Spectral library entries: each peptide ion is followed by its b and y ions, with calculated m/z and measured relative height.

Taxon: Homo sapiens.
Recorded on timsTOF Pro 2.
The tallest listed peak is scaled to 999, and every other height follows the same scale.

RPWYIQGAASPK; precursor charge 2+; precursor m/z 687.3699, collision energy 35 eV
peak 244.166 / 767 y2
peak 331.198 / 906 y3
peak 402.235 / 999 y4
peak 530.293 / 546 y6
peak 603.304 / 511 b4
peak 658.352 / 256 y7
peak 716.388 / 779 b5
peak 844.446 / 709 b6
peak 901.468 / 581 b7
peak 934.499 / 743 y9
peak 972.505 / 859 b8
peak 1043.542 / 999 b9
peak 1130.574 / 999 b10

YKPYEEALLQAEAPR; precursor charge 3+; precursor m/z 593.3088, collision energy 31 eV
peak 272.172 / 292 y2
peak 292.166 / 230 b2
peak 336.177 / 343 y6^2
peak 343.209 / 248 y3
peak 405.687 / 281 b6^2
peak 441.206 / 259 b7^2
peak 472.251 / 456 y4
peak 543.289 / 988 y5
peak 554.290 / 109 b9^2
peak 618.319 / 339 b10^2
peak 653.838 / 190 b11^2
peak 671.347 / 999 y6
peak 681.324 / 124 b5
peak 695.354 / 204 y12^2
peak 718.359 / 222 b12^2
peak 743.880 / 416 y13^2
peak 784.431 / 284 y7
peak 810.367 / 200 b6
peak 881.404 / 594 b7
peak 897.515 / 295 y8
peak 968.552 / 153 y9
peak 994.488 / 565 b8
peak 1097.595 / 186 y10
peak 1107.572 / 244 b9
peak 1226.638 / 139 y11

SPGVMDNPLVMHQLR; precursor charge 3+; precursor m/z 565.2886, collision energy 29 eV
peak 242.114 / 210 b3
peak 341.182 / 101 b4
peak 392.218 / 318 y6^2
peak 416.262 / 238 y3
peak 472.222 / 40 b5
peak 497.287 / 298 y8^2
peak 553.320 / 447 y4
peak 554.308 / 161 y9^2
peak 587.249 / 282 b6
peak 611.822 / 258 y10^2
peak 677.342 / 999 y11^2
peak 684.361 / 451 y5
peak 701.292 / 354 b7
peak 726.876 / 197 y12^2
peak 755.387 / 375 y13^2
peak 783.429 / 443 y6
peak 798.345 / 133 b8
peak 803.913 / 133 y14^2
peak 896.513 / 85 y7
peak 911.429 / 266 b9
peak 993.566 / 330 y8
peak 1010.498 / 89 b10
peak 1107.609 / 44 y9
peak 1222.636 / 40 y10

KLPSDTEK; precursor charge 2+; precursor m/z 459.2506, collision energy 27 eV
peak 242.186 / 134 b2
peak 276.155 / 74 y2
peak 339.239 / 137 b3
peak 377.203 / 78 y3
peak 492.230 / 33 y4
peak 541.298 / 71 b5
peak 579.262 / 256 y5
peak 676.315 / 999 y6
peak 771.388 / 81 b7
peak 789.399 / 244 y7

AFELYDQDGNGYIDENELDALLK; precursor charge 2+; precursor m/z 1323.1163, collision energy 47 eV
peak 260.197 / 674 y2
peak 373.281 / 289 y3
peak 444.318 / 445 y4
peak 461.239 / 686 b4
peak 559.345 / 325 y5
peak 624.303 / 710 b5
peak 672.429 / 578 y6
peak 739.330 / 385 b6
peak 801.472 / 602 y7
peak 867.388 / 566 b7
peak 915.515 / 132 y8
peak 982.415 / 132 b8
peak 1153.480 / 710 b10
peak 1159.584 / 602 y10
peak 1210.501 / 253 b11
peak 1486.649 / 915 b13
peak 1492.753 / 289 y13
peak 1663.817 / 999 y15

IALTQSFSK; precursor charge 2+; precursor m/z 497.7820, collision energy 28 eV
peak 234.145 / 149 y2
peak 298.213 / 190 b3
peak 381.213 / 108 y3
peak 468.245 / 255 y4
peak 527.319 / 26 b5
peak 596.304 / 178 y5
peak 697.352 / 718 y6
peak 810.436 / 999 y7
peak 848.451 / 87 b8
peak 881.473 / 919 y8

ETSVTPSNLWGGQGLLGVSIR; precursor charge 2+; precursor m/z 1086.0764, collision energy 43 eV
peak 288.203 / 708 y2
peak 375.235 / 999 y3
peak 417.198 / 336 b4
peak 518.246 / 618 b5
peak 531.325 / 563 y5
peak 644.409 / 618 y6
peak 814.515 / 409 y8
peak 929.457 / 254 b9
peak 942.573 / 209 y9
peak 999.595 / 654 y10
peak 1056.616 / 381 y11
peak 1115.537 / 500 b10
peak 1172.558 / 109 b11
peak 1242.695 / 427 y12
peak 1527.744 / 400 b15
peak 1640.828 / 381 b16

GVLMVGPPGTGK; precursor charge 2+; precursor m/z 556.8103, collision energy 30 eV
peak 270.181 / 688 b3
peak 401.222 / 500 b4
peak 459.256 / 306 y5
peak 556.309 / 241 y6
peak 557.312 / 212 b6
peak 613.330 / 999 y7
peak 712.399 / 629 y8
peak 843.439 / 952 y9
peak 909.486 / 141 b10
peak 956.523 / 582 y10

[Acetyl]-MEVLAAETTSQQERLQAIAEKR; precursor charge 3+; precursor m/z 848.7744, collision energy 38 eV
peak 303.101 / 365 b2
peak 303.214 / 209 y2
peak 402.169 / 708 b3
peak 503.294 / 395 y4
peak 515.253 / 775 b4
peak 586.291 / 604 b5
peak 607.354 / 380 y10^2
peak 616.378 / 268 y5
peak 657.328 / 89 b6
peak 687.415 / 544 y6
peak 778.929 / 350 y13^2
peak 786.370 / 209 b7
peak 829.453 / 470 y14^2
peak 865.425 / 634 b15^2
peak 879.977 / 507 y15^2
peak 887.418 / 194 b8
peak 928.557 / 358 y8
peak 944.498 / 999 y16^2
peak 980.016 / 268 y17^2
peak 1015.535 / 611 y18^2
peak 1072.077 / 693 y19^2
peak 1121.611 / 291 y20^2
peak 1186.132 / 320 y21^2